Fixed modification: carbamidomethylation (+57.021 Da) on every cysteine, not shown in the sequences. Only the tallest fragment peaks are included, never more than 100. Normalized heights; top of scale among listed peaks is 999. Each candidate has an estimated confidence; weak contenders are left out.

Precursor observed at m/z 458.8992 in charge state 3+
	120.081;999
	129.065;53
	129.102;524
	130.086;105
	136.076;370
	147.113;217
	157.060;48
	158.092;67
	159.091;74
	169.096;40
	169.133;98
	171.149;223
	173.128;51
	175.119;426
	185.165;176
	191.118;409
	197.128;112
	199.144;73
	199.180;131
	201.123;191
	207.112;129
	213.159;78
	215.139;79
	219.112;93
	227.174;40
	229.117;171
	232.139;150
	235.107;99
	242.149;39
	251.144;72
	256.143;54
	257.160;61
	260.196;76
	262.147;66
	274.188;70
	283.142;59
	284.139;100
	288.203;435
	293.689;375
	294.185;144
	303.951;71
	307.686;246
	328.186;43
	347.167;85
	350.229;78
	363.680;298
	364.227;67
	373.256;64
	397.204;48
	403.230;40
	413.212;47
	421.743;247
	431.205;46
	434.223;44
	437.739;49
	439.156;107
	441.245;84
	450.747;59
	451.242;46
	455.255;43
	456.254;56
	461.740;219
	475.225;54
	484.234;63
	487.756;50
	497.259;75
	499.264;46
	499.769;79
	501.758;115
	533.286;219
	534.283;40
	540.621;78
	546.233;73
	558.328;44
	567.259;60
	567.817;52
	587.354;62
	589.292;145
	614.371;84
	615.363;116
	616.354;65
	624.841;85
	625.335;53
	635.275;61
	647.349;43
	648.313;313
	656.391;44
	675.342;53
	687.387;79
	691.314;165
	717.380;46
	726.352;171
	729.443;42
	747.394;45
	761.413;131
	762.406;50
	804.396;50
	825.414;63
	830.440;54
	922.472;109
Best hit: AFYAPVHADDLR (confidence 99%)
Chemical formula: C63H91N17O18
Calculated monoisotopic mass: 1373.6728 Da
Bonds covered: 9 of 11
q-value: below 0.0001
Protein match: Solute carrier family 12 member 2 (SLC12A2, P55011)
Species: Homo sapiens
Marked peaks:
y1: 175.119
y2: 288.203
y3: 403.230
y5: 589.292
y6: 726.352
y6²⁺: 363.680
y7: 825.414
y7²⁺: 413.212
y8: 922.472
y8²⁺: 461.740
y9²⁺: 497.259
b2: 219.112
y1-NH3: 158.092
a2: 191.118
internal-HADD: 439.156
internal-PVHADD: 635.275
imm(F): 120.081
imm(Y): 136.076

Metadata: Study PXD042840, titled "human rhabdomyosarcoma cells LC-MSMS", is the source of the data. In terms of species, the sample is from Homo sapiens. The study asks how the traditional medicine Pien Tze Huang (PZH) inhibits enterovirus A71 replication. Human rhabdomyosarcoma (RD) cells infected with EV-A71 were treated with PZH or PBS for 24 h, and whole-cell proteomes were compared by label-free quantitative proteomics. Experimental condition: strain: RD cell line; EV-A71 strain H; material: cells; medium: DMEM with 2% FBS; treatment: EV-A71 infection + vehicle (PBS); dose: MOI 0.01; time: 24 h. Protein cleavage by trypsin. MS2 spectra: HCD, acquired on Q Exactive HF.